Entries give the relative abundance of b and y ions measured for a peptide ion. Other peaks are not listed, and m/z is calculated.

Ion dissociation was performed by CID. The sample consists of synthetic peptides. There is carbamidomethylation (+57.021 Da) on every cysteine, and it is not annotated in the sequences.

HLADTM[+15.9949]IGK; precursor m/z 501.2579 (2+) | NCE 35
[147.113,4](y1+)  [204.134,7](y2+)  [251.150,68](b2+)  [283.154,2](y5++)  [317.218,4](y3+)  [322.187,4](b3+)
[343.152,2](b6++)  [376.186,1](y7++)  [437.214,33](b4+)  [464.254,6](y4+)  [538.262,3](b5+)  [565.301,31](y5+)
[680.328,12](y6+)  [685.297,7](b6+)  [751.365,100](y7+)  [798.381,9](b7+)  [855.403,22](b8+)  [864.450,20](y8+)

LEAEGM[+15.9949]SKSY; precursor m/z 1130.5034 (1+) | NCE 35
[314.171,1](b3+)  [397.208,6](y3+)  [443.214,6](b4+)  [484.240,12](y4+)  [500.235,4](b5+)  [631.276,9](y5+)
[647.271,18](b6+)  [688.297,57](y6+)  [734.303,23](b7+)  [817.340,18](y7+)  [862.398,67](b8+)  [888.377,100](y8+)
[949.430,85](b9+)  [1017.419,4](y9+)

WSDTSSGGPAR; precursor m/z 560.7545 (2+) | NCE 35
[175.119,12](y1+)  [229.130,5](y5++)  [246.156,10](y2+)  [274.119,29](b2+)  [343.209,24](y3+)  [389.146,13](b3+)
[400.230,43](y4+)  [424.199,13](y9++)  [457.252,83](y5+)  [467.715,1](y10++)  [490.193,21](b4+)  [544.284,77](y6+)
[577.225,9](b5+)  [631.316,61](y7+)  [664.257,8](b6+)  [721.279,6](b7+)  [732.363,36](y8+)  [778.300,4](b8+)
[847.390,100](y9+)  [875.353,1](b9+)  [934.422,29](y10+)  [946.390,16](b10+)

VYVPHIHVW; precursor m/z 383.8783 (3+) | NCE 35
[205.097,15](y1+)  [221.116,1](y3++)  [263.139,26](b2+)  [277.658,1](y4++)  [298.663,4](b5++)  [304.166,8](y2+)
[346.187,23](y5++)  [355.205,8](b6++)  [362.207,6](b3+)  [394.714,51](y6++)  [423.735,19](b7++)  [441.224,1](y3+)
[444.248,85](y7++)  [459.260,7](b4+)  [473.269,15](b8++)  [525.780,100](y8++)  [554.309,4](y4+)  [691.367,1](y5+)
[709.403,1](b6+)  [788.420,15](y6+)  [846.462,4](b7+)  [945.531,1](b8+)

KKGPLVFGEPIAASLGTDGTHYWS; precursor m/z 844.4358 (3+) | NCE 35
[257.197,1](b2+)  [262.681,1](b5++)  [292.129,3](y2+)  [312.216,1](b6++)  [314.219,2](b3+)  [347.153,1](y5++)
[411.271,1](b4+)  [414.261,1](b8++)  [433.177,2](y7++)  [455.193,4](y3+)  [478.782,2](b9++)  [512.212,4](y9++)
[524.355,2](b5+)  [527.308,3](b10++)  [568.754,3](y10++)  [583.850,7](b11++)  [592.251,5](y4+)  [612.270,4](y11++)
[619.369,32](b12++)  [623.424,7](b6+)  [654.887,28](b13++)  [683.307,9](y13++)  [693.299,24](y5+)  [698.403,33](b14++)
[750.321,19](y6+)  [754.945,100](b15++)  [770.492,13](b7+)  [783.456,61](b16++)  [788.376,19](y15++)  [827.514,22](b8+)
[833.980,6](b17++)  [865.348,7](y7+)  [881.408,1](y17++)  [891.493,25](b18++)  [954.942,3](y18++)  [956.556,11](b9+)
[966.395,14](y8+)  [970.528,11](b20++)  [1004.476,3](y19++)  [1023.417,56](y9+)  [1039.057,11](b21++)  [1053.609,20](b10+)
[1109.544,2](y21++)  [1120.589,65](b22++)  [1136.501,9](y10+)  [1166.693,7](b11+)  [1202.103,2](y23++)  [1223.533,22](y11+)
[1237.730,19](b12+)  [1294.570,7](y12+)  [1308.767,3](b13+)  [1365.607,4](y13+)  [1395.799,1](b14+)  [1478.691,1](y14+)
[1508.884,1](b15+)  [1565.905,1](b16+)  [1575.744,1](y15+)  [1666.953,1](b17+)  [1781.980,1](b18+)  [1908.876,1](y18+)

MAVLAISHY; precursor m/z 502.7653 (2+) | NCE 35
[182.081,23](y1+)  [203.085,40](b2+)  [260.132,1](y4++)  [302.153,64](b3+)  [319.140,15](y2+)  [352.192,1](y6++)
[401.727,12](y7++)  [406.172,37](y3+)  [412.228,32](b8++)  [415.237,32](b4+)  [437.245,1](y8++)  [486.274,45](b5+)
[519.256,62](y4+)  [590.293,100](y5+)  [599.359,23](b6+)  [686.391,8](b7+)  [703.377,89](y6+)  [802.446,61](y7+)
[823.449,45](b8+)  [873.483,14](y8+)

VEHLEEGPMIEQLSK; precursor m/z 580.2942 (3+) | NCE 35
[174.118,1](y3++)  [229.118,3](b2+)  [234.145,17](y2+)  [238.147,1](y4++)  [240.134,1](b4++)  [302.669,2](y5++)
[347.229,9](y3+)  [359.211,24](y6++)  [366.177,3](b3+)  [369.177,2](b6++)  [397.688,7](b7++)  [424.731,2](y7++)
[446.214,36](b8++)  [473.257,66](y8++)  [475.287,25](y4+)  [479.261,7](b4+)  [501.768,30](y9++)  [511.734,44](b9++)
[566.289,9](y10++)  [604.330,100](y5+)  [608.304,11](b5+)  [630.811,3](y11++)  [632.798,11](b11++)  [696.827,19](b12++)
[717.414,95](y6+)  [737.346,21](b6+)  [753.369,69](b13++)  [755.882,6](y13++)  [794.368,47](b7+)  [796.885,26](b14++)
[820.403,2](y14++)  [848.455,23](y7+)  [891.421,2](b8+)  [945.507,7](y8+)  [1002.529,2](y9+)  [1022.461,28](b9+)
[1131.571,1](y10+)  [1135.545,4](b10+)  [1260.614,1](y11+)  [1264.588,1](b11+)  [1392.646,1](b12+)

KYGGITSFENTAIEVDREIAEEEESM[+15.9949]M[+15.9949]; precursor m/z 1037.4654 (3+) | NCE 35
[292.166,1](b2+)  [313.089,4](y2+)  [349.187,1](b3+)  [354.190,1](b7++)  [400.121,11](y3+)  [406.208,1](b4+)
[492.245,1](b9++)  [519.293,1](b5+)  [529.163,5](y4+)  [549.267,1](b10++)  [620.340,1](b6+)  [635.309,1](b12++)
[658.206,9](y5+)  [691.851,1](b13++)  [693.282,1](y11++)  [707.372,1](b7+)  [756.372,2](b14++)  [787.248,17](y6+)
[800.329,2](y13++)  [854.441,2](b8+)  [863.420,1](b16++)  [864.851,1](y14++)  [916.291,16](y7+)  [921.393,1](y15++)
[941.471,9](b17++)  [983.483,6](b9+)  [987.328,32](y8+)  [1005.992,20](b18++)  [1007.435,9](y17++)  [1062.534,100](b19++)
[1064.456,4](y18++)  [1097.526,1](b10+)  [1098.053,75](b20++)  [1100.412,6](y9+)  [1162.574,95](b21++)  [1198.574,1](b11+)
[1202.512,1](y20++)  [1227.095,71](b22++)  [1229.455,5](y10+)  [1246.028,1](y21++)  [1269.611,2](b12+)  [1291.616,56](b23++)
[1296.552,2](y22++)  [1381.605,1](y24++)  [1382.695,4](b13+)  [1385.556,2](y11+)  [1399.654,24](b25++)  [1473.172,20](b26++)
[1491.647,1](y26++)  [1500.583,2](y12+)  [1511.738,1](b14+)  [1599.651,1](y13+)  [1610.806,1](b15+)  [1725.833,1](b16+)
[1728.694,1](y14+)  [1841.778,1](y15+)

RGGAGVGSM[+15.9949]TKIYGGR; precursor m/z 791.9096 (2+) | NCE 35
[232.140,3](y2+)  [271.151,4](b3+)  [289.162,6](y3+)  [342.188,3](b4+)  [399.210,8](b5+)  [452.225,34](y4+)
[471.247,9](y8++)  [498.278,25](b6+)  [543.274,3](y10++)  [555.300,25](b7+)  [565.309,19](y5+)  [566.301,27](b12++)
[621.319,8](y12++)  [642.332,47](b8+)  [647.832,19](b13++)  [656.838,15](y13++)  [676.343,16](b14++)  [685.348,24](y14++)
[693.404,66](y6+)  [704.854,17](b15++)  [713.859,100](y15++)  [794.452,7](y7+)  [890.415,19](b10+)  [941.487,10](y8+)
[1018.510,15](b11+)  [1085.541,8](y10+)  [1131.594,32](b12+)  [1241.631,9](y12+)  [1294.657,9](b13+)  [1369.689,9](y14+)
[1408.700,61](b15+)  [1426.711,66](y15+)

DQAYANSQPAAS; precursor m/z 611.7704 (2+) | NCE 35
[177.087,1](y2+)  [244.093,8](b2+)  [248.124,1](y3+)  [315.130,13](b3+)  [345.177,76](y4+)  [473.235,10](y5+)
[478.193,26](b4+)  [549.230,41](b5+)  [560.267,100](y6+)  [663.273,22](b6+)  [674.310,30](y7+)  [745.348,29](y8+)
[750.305,12](b7+)  [878.364,85](b8+)  [908.411,12](y9+)  [975.417,1](b9+)  [979.448,4](y10+)  [1046.454,15](b10+)
[1117.491,3](b11+)

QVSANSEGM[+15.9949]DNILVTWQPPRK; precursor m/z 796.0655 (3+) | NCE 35
[228.134,2](b2+)  [249.163,1](y4++)  [303.214,2](y2+)  [313.193,3](y5++)  [315.166,7](b3+)  [386.203,5](b4+)
[400.267,7](y3+)  [406.232,5](y6++)  [456.756,28](y7++)  [497.319,70](y4+)  [500.246,13](b5+)  [506.290,9](y8++)
[562.832,10](y9++)  [587.278,9](b6+)  [619.374,10](y10++)  [625.378,29](y5+)  [676.396,31](y11++)  [716.321,19](b7+)
[733.909,28](y12++)  [773.342,52](b8+)  [807.427,12](y13++)  [811.457,22](y6+)  [835.938,78](y14++)  [900.459,46](y15++)
[912.505,26](y7+)  [920.378,9](b9+)  [943.975,58](y16++)  [1000.997,100](y17++)  [1011.573,18](y8+)  [1035.405,12](b10+)
[1036.515,25](y18++)  [1080.031,69](y19++)  [1120.542,15](b20++)  [1124.657,17](y9+)  [1129.565,38](y20++)  [1149.448,3](b11+)
[1237.742,4](y10+)  [1262.532,9](b12+)  [1351.784,1](y11+)  [1375.616,2](b13+)  [1466.811,1](y12+)  [1474.684,1](b14+)
[1575.732,1](b15+)